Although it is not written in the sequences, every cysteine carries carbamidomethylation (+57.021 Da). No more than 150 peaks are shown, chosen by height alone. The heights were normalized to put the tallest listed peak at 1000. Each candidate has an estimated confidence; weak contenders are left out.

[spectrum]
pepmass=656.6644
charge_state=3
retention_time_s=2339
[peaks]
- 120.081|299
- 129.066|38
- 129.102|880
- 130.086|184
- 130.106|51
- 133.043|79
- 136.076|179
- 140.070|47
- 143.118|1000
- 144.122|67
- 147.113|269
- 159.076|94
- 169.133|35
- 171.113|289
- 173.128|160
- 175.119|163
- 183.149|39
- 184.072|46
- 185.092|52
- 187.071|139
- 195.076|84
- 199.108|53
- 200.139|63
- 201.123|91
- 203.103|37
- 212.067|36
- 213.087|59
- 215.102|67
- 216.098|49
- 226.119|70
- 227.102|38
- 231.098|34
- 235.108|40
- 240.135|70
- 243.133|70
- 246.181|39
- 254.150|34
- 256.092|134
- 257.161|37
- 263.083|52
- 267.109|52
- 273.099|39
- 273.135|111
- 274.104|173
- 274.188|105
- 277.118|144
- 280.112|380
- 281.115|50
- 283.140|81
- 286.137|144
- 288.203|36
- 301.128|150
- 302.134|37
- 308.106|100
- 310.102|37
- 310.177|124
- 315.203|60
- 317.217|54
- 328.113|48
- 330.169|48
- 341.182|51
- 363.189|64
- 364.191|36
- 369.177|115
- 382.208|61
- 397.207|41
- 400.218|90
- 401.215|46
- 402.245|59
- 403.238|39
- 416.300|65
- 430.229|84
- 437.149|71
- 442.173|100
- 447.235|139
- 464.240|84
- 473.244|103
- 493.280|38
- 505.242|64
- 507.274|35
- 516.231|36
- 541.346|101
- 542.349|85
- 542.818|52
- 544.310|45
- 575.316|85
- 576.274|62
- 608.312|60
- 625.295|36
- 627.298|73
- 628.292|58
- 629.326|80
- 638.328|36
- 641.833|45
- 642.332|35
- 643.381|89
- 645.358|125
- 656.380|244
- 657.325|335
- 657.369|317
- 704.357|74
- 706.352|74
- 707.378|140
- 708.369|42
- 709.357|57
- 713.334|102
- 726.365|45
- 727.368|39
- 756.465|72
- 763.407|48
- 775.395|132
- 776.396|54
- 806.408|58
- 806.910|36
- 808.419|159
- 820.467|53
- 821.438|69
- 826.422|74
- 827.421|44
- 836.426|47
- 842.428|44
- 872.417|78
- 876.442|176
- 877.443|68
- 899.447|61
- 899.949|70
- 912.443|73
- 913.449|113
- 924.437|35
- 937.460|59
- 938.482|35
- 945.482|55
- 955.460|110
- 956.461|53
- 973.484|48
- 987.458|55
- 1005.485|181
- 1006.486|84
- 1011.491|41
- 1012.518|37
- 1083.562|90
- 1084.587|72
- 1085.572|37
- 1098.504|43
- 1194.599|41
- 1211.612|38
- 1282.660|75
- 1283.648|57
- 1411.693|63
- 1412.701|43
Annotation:
ion	m/z
y1-H2O	129.102
y1-NH3	130.086
y1-H2O isotope	130.106
immonium Y	136.076
a2	143.118
a2 isotope	144.122
y1	147.113
b2	171.113
internal-DAS-H2O	256.092
internal-DAS	274.104
b3	286.137
y2	310.177
y3	447.235
b10²⁺	507.274
y4	576.274
y10²⁺	641.833
y10²⁺ isotope	642.332
y11²⁺	706.352
y5	713.334
y13²⁺	806.408
y13²⁺ isotope	806.910
y6-H2O	808.419
y6	826.422
y6 isotope	827.421
y15²⁺	899.447
y15²⁺ isotope	899.949
y7-H2O	937.460
y7	955.460
y7 isotope	956.461
y8	1083.562
y9-NH3	1194.599
y9	1211.612
y10	1282.660
y11	1411.693
y11 isotope	1412.701
Putative peptide: AVDASIEAQKELHEHYK (prob. 99%)
Molecular formula: C86H134N24O29; Precursor mass error: -1.8 ppm; Share of listed intensity explained: 36%; Bond coverage: 14 of 16; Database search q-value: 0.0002; Protein: Adenylate/guanylate cyclase catalytic domain protein (TDE_0205, Q73R86)

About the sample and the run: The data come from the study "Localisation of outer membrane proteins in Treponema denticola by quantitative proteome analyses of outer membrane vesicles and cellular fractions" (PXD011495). The sample under study is from Treponema denticola ATCC 35405. The sample: strain: ATCC 35405. enzyme=trypsin. The instrument used was Q Exactive.